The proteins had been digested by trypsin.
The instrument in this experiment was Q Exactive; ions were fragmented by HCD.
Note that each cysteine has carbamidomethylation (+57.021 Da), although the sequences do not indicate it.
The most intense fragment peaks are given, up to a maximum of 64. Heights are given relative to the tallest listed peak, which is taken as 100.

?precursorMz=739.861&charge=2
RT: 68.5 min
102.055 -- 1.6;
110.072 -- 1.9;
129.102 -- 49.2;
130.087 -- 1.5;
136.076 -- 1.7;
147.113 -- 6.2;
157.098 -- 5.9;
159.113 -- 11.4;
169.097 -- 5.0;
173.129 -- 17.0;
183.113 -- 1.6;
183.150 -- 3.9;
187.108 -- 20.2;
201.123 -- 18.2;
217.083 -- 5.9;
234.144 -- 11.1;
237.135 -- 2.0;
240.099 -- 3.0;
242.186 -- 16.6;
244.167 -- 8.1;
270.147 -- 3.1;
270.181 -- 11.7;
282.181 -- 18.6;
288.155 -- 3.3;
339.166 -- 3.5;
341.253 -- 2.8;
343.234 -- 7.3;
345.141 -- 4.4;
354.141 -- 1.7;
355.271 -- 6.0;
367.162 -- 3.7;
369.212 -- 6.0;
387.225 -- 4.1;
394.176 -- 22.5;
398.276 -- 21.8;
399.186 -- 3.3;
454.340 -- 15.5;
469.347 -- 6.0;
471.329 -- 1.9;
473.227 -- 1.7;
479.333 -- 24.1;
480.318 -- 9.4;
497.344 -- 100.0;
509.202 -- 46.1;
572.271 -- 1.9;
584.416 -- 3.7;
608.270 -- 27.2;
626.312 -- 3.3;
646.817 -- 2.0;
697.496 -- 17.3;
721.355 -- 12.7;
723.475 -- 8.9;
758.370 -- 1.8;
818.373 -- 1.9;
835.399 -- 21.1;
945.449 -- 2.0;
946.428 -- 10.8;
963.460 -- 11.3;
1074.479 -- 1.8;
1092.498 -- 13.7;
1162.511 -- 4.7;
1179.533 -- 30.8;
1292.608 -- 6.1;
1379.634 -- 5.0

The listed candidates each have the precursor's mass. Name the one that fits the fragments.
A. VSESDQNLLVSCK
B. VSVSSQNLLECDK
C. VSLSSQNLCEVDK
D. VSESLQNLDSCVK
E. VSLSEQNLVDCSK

E

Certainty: 0.99
Ions assigned:
147.113 y1
234.144 y2
394.176 y3
509.202 y4
608.270 y5
721.355 y6
835.399 y7
963.460 y8
1092.498 y9
1179.533 y10
1292.608 y11
646.817 y11(2+)
1379.634 y12
187.108 b2
387.225 b4
758.370 b7
129.102 y1-18
130.087 y1-17
818.373 y7-17
945.449 y8-18
946.428 y8-17
473.227 y8-18(2+)
1074.479 y9-18
1162.511 y10-17
169.097 b2-18
282.181 b3-18
369.212 b4-18
626.312 b6-18
159.113 a2
173.129 internal SL-28
183.113 internal SL-18
201.123 internal SL
217.083 internal SE
270.147 internal SLS-18
288.155 internal SLS
345.141 internal SEQ
102.055 immonium E